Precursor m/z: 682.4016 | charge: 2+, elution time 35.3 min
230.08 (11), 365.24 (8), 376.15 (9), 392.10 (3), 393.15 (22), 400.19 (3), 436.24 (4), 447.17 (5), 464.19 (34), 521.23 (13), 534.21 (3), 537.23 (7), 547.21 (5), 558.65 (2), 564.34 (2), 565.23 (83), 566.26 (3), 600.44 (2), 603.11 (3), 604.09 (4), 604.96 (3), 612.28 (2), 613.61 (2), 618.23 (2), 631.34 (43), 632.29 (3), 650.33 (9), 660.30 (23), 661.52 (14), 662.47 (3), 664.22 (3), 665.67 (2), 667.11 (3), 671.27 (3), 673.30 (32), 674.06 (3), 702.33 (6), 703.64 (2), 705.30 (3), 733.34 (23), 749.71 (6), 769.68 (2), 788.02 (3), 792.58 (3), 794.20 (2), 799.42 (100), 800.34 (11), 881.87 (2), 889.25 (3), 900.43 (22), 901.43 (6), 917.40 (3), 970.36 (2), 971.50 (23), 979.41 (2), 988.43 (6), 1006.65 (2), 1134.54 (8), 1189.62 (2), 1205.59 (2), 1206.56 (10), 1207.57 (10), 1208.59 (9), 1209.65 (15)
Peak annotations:
376.15	y1 +K(+229.16)
534.21	y3 +SA
631.34	y4 +P
702.33	y5 +A
799.42	y6 +P
400.19	y6^2+
900.43	y7 +T
971.50	y8 +A
393.15	b1 +(+229.16)-Y
464.19	b2 +A
565.23	b3 +T
733.34	b5 +PA
917.40	b7 +PS
988.43	b8 +A
547.21	b3-H2O
970.36	b8-H2O
365.24	a1
436.24	a2
537.23	a3
705.30	a5
673.30	prec-H2O^2+
566.26	b3 iso1
632.29	y4 iso1
800.34	y6 iso1
901.43	y7 iso1
Peptide call: (+229.16)-YATPAPSAK(+229.16)
Match confidence: 99%
Modified residues: a TMT 6/10/11-plex tag on the N-terminus and a TMT 6/10/11-plex tag on K9 | Chemical formula: C57[13C]8H104N12[15N]2O17 | Protein: Dihydropyrimidinase-related protein 1 (CRMP1, Q14194) | Organism: Homo sapiens | Measured neutral mass: 1362.789 Da | Residues the ladder does not order: none

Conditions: This one is from Homo sapiens. Cleavage enzyme: trypsin. Instrument: Orbitrap Fusion (fragmentation by CID). MS2 resolution: low (0.5 m/z tolerance).